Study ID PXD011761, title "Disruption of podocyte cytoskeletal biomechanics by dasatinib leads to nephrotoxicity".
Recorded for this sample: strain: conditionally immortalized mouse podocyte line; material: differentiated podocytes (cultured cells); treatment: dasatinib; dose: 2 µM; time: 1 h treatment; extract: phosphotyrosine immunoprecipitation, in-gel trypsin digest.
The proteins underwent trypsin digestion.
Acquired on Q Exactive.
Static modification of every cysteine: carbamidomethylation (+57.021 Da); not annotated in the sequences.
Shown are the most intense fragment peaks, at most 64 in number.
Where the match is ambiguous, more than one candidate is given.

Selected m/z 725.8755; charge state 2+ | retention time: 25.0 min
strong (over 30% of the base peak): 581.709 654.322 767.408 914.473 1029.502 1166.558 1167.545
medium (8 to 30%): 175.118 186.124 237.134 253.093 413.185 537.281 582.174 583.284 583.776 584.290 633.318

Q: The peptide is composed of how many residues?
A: It contains 13 residues.

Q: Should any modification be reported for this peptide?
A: No reportable modification.

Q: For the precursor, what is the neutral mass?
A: 1449.736 Da, calculated as (m/z − 1.00728) × 2.

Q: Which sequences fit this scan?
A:
* GKVHDFIAYSSAR 99%

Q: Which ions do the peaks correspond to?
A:
- y1, 175.12
- b2, 186.12
- int. VH, 237.13
- int. HD, 253.09
- b5, 537.28
- y5, 583.28
- y11(2+), 633.32
- y6, 654.32
- y7, 767.41
- y8, 914.47
- y9, 1029.50
- y10, 1166.56

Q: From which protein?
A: Inhibitor of nuclear factor kappa-B kinase-interacting protein (Ikbip, Q9DBZ1), residues 343 to 355.

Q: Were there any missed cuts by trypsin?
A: After K2; 1 in total.

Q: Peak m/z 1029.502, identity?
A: m/z 1029.502 is y9: the last 9 residues (DFIAYSSAR), charge 1+.